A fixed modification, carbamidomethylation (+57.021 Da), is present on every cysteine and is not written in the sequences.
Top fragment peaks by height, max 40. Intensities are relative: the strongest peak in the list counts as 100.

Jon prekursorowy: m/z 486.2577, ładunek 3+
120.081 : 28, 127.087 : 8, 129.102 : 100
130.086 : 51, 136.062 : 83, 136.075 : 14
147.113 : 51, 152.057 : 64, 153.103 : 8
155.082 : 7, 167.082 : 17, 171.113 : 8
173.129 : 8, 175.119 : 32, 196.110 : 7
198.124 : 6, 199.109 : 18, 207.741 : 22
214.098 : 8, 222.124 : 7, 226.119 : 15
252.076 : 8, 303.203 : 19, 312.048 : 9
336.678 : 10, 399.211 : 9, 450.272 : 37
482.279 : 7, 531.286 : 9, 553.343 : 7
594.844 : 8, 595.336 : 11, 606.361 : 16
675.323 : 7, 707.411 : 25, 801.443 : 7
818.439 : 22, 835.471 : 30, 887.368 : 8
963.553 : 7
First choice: TPS[+79.9663]KKQTGVFGVK - 70%; else T[+79.9663]PSKKQTGVFGVK - 30%
Too few site-determining ions to place the modification firmly.
Protein's organism: Mus musculus
Precursor neutral mass: 1455.751 Da
Fragment matches (top candidate):
m/z 147.113: y(1)
m/z 303.203: y(3)
m/z 450.272: y(4)
m/z 606.361: y(6)
m/z 707.411: y(7)
m/z 835.471: y(8)
m/z 963.553: y(9)
m/z 482.279: y(9)^2
m/z 199.109: b(2)
m/z 129.102: y(1)-H2O
m/z 130.086: y(1)-NH3
m/z 818.439: y(8)-NH3
m/z 171.113: a(2)
m/z 120.081: immonium F

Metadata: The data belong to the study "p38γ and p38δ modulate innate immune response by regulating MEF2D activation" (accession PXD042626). Biological source: Mus musculus. Peritoneal macrophage lysate (0.5 mg) reduced with TCEP, alkylated with chloroacetamide, trypsin digested; TiO2 phosphopeptide enrichment, HLB desalting; nano reversed-phase LC 240-min gradient, Q Exactive, top-12 data-dependent HCD; PEAKS search. Digest: trypsin. Analysis was carried out on Q Exactive HF.